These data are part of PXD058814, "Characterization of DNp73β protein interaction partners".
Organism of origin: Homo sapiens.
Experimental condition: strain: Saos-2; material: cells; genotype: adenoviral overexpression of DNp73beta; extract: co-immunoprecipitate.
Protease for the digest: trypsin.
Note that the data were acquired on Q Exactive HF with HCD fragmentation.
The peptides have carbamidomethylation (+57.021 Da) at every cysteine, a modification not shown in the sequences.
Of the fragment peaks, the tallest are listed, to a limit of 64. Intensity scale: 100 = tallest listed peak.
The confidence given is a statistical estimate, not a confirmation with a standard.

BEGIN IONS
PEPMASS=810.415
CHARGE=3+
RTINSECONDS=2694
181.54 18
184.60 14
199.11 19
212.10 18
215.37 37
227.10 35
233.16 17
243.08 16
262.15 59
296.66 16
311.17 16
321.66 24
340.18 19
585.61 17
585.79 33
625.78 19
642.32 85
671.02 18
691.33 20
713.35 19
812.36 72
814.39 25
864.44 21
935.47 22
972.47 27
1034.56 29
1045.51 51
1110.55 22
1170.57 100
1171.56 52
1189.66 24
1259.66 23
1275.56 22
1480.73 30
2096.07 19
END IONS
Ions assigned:
262.15: y2 +SR
642.32: y6
321.66: y6^2
713.35: y7 +A
814.39: y8 +T
972.47: y10 +AS
1170.57: y12 +PT
585.79: y12^2
1480.73: y15 +PNV
1045.51: y21^2
340.18: b3 +IPE
1259.66: b12
199.11: int PT
212.10: int PN
227.10: int PE
311.17: int PNV
Candidates, best first:
1. IPEPESPAKPNVPTASTAPPADSR (90%)
Theoretical neutral mass: 2428.2234 Da
Matched intensity: 55%
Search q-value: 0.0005
Organism: Homo sapiens
Measured neutral mass: 2428.223 Da
Residues whose order the peaks leave open: I1-E3, P4-K9, P10-V12, P13-T14, A15-S16, P19-D22, S23-R24